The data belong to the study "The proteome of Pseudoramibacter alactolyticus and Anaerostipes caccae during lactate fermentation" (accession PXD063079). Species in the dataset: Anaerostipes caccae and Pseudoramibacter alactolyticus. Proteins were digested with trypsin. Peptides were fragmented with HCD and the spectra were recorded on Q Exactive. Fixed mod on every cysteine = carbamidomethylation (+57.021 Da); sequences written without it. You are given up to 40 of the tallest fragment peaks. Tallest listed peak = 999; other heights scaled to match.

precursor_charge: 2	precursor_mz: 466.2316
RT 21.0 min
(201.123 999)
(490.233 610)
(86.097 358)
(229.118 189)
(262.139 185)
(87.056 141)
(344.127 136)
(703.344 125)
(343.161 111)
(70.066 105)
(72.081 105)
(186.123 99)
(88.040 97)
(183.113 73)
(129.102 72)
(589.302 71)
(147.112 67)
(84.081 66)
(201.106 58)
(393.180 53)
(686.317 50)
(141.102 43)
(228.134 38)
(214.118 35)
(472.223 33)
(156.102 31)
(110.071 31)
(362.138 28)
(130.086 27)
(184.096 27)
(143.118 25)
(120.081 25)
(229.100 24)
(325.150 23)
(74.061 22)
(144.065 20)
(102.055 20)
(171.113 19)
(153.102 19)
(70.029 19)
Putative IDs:
#1 DLNVPMDK (confidence 0.99)
Mods: none; Elemental formula: C39H66N10O14S; Monoisotopic mass: 930.4481 Da; Mass error: +0.6 ppm; Matched intensity: 91%; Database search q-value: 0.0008; Source protein: Acetyl-CoA acetyltransferase (HMP0721_1667, E6MHW2); Residues: 335-342; Organism: Pseudoramibacter alactolyticus
Assigned peaks: 147.112 = y1+ +K; 262.139 = y2+ +D; 393.180 = y3+ +M; 490.233 = y4+ +P; 589.302 = y5+ +V; 703.344 = y6+ +N; 229.118 = b2+ +DL; 343.161 = b3+ +N; 129.102 = y1-H2O+; 130.086 = y1-NH3+; 472.223 = y4-H2O+; 686.317 = y6-NH3+; 325.150 = b3-H2O+; 88.040 = a1+; 201.123 = a2+; 186.123 = int NV-CO; 201.106 = int PM-CO; 214.118 = int NV; 228.134 = int LN; 229.100 = int PM; 344.127 = int PMD; 70.066 = imm. P; 72.081 = imm. V; 84.081 = imm. K-NH3; 86.097 = imm. L/I; 87.056 = imm. N